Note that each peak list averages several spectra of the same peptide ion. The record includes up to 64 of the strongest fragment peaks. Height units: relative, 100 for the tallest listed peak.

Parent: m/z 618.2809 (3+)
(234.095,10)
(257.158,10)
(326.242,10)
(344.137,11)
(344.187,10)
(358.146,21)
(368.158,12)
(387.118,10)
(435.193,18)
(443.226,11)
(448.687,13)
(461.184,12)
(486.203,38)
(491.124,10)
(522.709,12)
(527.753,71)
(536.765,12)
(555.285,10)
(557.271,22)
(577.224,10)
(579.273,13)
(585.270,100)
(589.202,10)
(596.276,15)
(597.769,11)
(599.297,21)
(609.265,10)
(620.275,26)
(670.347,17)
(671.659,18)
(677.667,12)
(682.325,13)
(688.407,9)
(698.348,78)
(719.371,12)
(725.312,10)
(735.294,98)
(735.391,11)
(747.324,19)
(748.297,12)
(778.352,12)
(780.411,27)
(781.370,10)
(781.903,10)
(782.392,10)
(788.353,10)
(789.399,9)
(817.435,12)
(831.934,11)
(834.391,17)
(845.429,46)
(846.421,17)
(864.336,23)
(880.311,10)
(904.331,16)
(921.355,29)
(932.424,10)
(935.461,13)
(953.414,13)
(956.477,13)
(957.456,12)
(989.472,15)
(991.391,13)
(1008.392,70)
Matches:
1) HGYQVLFSGEN[Deamidated]GQC[Carbamidomethyl]QK, firm
Modified residues: deamidation on N11 and carbamidomethylation on C14
Formula: C79H117N23O27S
Monoisotopic mass: 1851.8210 Da
Matched intensity: 52%
Fragment matches:
257.16 → y2-H2O
358.15 → b3
368.16 → y6^2
435.19 → y3
461.18 → y8^2
486.20 → b4
557.27 → a5
585.27 → b5
620.28 → y5
698.35 → b6
735.29 → y6
817.44 → a7
845.43 → b7
846.42 → b7 M+1
864.34 → y7
904.33 → y8-NH3
921.36 → y8
989.47 → b9
1008.39 → y9

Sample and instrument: The sample is from Zea mays. The technique used to fragment the peptides was CID.